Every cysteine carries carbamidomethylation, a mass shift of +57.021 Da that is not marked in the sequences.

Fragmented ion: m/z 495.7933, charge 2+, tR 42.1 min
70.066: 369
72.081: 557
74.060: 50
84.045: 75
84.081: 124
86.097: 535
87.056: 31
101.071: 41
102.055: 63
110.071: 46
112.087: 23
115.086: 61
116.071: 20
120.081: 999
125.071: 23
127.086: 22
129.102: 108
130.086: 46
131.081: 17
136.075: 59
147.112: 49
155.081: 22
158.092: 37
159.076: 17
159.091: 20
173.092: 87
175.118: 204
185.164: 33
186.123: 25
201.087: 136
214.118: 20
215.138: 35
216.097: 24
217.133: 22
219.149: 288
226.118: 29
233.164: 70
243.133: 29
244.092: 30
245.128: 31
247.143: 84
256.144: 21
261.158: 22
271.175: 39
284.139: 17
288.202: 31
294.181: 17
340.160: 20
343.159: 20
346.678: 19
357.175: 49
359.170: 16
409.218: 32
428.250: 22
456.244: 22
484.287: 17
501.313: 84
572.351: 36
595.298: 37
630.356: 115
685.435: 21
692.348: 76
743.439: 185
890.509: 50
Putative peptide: VFLENVIR via the M+1 peak
Match probability: 90%
Next best: TGFINLVAR [5%]
The fragments do not clearly separate these candidates.
Share of listed intensity explained: 68%
Backbone bonds with an ion: 6 of 7
Precursor neutral mass: 989.572 Da (M+1 peak)
Order not shown by the fragments: N5-V6
Matched peaks, assuming the first: 72.081 = immonium V, 84.045 = immonium E-H2O, 86.097 = immonium L/I, 87.056 = immonium N, 102.055 = immonium E, 112.087 = immonium R-NH3, 120.081 = immonium F, 158.092 = y1-NH3, 175.118 = y1, 186.123 = int(NV-CO), 214.118 = int(NV), 215.138 = int(LE-CO), 216.097 = int(EN-CO), 219.149 = a2, 233.164 = int(FL-CO), 243.133 = int(LE), 244.092 = int(EN), 247.143 = b2, 261.158 = int(FL), 271.175 = y2-NH3, 288.202 = y2, 343.159 = int(ENV), 357.175 = int(LEN), 456.244 = int(LENV), 484.287 = y4-NH3, 501.313 = y4, 630.356 = y5, 743.439 = y6, 890.509 = y7

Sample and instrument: Proteins were subjected to digestion with trypsin. Fragmentation technique: HCD.